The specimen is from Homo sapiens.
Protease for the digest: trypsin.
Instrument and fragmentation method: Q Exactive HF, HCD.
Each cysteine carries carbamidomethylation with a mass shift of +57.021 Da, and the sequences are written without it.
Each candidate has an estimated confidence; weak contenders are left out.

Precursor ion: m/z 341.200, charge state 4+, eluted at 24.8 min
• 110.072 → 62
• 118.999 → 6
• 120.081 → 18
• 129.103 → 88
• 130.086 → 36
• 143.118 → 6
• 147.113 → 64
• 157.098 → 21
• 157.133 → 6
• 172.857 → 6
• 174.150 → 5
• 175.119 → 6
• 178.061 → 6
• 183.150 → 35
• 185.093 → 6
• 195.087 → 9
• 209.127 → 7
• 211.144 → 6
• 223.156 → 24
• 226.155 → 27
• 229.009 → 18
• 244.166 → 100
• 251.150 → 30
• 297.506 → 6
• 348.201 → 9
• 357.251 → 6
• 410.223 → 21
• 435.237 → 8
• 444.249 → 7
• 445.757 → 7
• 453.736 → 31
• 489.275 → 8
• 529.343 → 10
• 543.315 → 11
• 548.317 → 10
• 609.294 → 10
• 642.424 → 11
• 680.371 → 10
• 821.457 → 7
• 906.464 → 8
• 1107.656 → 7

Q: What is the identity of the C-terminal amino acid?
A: Lysine (K)

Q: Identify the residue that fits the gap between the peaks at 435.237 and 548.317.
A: The observed gap, 113.080, agrees with the residue mass of leucine or isoleucine (L/I), 113.084.

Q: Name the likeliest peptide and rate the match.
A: SPLHIKDDVLPK
Reliability: 0.99

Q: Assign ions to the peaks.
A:
* 244.166 = y2
* 129.103 = y1-H2O
* 147.113 = y1
* 110.072 = immonium H
* 130.086 = y1-NH3
* 183.150 = PL-CO internal
* 453.736 = b8^2+
* 251.150 = LH internal
* 226.155 = y2-H2O
* 223.156 = LH-CO internal
* 157.098 = a2
* 548.317 = b5
* 348.201 = PLH internal
* 906.464 = b8
* 435.237 = b4
* 211.144 = PL internal
* 185.093 = b2
* 357.251 = y3

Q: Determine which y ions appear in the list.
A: y1, y2 and y3.

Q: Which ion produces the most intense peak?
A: m/z: 244.166 | Ion: y2 | Description: the last 2 residues (PK), charge 1+

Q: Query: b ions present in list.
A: b2, b4, b5 and b8.

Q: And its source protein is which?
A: Telomere-associated protein RIF1 (RIF1, Q5UIP0), residues 1454 to 1465.